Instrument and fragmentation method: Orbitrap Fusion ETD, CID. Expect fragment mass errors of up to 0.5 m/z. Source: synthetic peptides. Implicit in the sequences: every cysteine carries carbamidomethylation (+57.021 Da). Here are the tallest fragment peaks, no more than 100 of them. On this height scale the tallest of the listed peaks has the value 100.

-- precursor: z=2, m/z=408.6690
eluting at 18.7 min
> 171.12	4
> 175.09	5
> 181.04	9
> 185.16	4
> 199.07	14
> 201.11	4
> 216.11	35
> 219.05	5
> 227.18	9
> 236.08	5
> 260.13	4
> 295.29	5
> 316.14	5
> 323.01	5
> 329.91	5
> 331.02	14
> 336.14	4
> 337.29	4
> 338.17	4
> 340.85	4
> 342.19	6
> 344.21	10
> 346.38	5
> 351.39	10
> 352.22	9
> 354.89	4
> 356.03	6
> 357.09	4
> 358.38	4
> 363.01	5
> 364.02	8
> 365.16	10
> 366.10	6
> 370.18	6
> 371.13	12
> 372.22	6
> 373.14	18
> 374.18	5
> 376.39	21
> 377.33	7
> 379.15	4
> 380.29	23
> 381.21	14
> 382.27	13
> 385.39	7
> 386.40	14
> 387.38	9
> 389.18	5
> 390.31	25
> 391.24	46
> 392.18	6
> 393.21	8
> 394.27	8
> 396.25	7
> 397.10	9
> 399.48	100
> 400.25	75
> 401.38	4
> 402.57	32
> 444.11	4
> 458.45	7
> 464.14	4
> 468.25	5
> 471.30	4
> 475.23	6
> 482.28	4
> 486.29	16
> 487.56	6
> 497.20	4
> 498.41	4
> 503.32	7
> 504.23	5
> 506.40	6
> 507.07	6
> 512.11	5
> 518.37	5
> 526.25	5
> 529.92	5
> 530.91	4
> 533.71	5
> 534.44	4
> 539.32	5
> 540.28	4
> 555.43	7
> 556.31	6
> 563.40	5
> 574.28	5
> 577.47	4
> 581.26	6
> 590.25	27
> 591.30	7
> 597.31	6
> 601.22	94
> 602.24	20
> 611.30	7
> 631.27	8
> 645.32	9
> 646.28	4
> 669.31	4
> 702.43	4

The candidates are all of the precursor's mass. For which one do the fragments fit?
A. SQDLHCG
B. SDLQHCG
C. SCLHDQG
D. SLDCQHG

Answer: A

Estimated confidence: very strong
Fragment annotation: 199.07 -> b2-NH3+ | 216.11 -> b2+ | 236.08 -> y2+ | 331.02 -> b3+ | 365.16 -> y6++ | 371.13 -> b6++ | 373.14 -> y3+ | 374.18 -> y3+ isotope | 399.48 -> precursor-H2O++ | 486.29 -> y4+ | 581.26 -> b5+ | 601.22 -> y5+ | 602.24 -> y5+ isotope